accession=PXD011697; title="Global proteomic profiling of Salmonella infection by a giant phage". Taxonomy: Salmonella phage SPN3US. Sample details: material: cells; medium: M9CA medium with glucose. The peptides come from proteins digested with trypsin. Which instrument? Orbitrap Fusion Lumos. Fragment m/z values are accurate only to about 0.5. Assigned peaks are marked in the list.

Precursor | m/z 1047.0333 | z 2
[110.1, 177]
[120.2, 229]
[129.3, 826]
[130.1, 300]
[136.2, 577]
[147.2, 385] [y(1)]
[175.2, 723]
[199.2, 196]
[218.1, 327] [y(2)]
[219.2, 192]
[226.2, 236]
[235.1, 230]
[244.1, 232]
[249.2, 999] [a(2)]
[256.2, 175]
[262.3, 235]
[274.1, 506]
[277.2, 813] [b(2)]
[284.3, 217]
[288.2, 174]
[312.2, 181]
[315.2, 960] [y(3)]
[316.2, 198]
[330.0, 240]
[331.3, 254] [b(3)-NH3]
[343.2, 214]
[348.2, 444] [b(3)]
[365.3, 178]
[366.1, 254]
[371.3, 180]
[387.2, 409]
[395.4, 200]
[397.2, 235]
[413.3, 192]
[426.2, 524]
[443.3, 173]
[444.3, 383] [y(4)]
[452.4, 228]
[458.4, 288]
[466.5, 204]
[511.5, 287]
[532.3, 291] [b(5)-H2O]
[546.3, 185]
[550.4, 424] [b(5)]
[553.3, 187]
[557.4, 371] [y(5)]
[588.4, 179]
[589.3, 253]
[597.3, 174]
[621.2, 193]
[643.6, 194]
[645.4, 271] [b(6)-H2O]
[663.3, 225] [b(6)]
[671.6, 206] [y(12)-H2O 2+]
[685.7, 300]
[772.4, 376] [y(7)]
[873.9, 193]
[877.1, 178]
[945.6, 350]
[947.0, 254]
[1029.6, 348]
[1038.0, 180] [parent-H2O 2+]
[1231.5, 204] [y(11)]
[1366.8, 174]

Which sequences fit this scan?
YIASDIAQQM(ox)ALSQIEPAK
Match confidence: 99%

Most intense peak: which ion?
The peak at m/z 249.2 is the ion a(2), which here means the first 2 residues (YI), charge 1+, minus CO.

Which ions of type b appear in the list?
b2, b3, b5 and b6.

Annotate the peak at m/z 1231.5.
Peak at m/z 1231.5, assigned y(11): the last 11 residues (QMALSQIEPAK), charge 1+.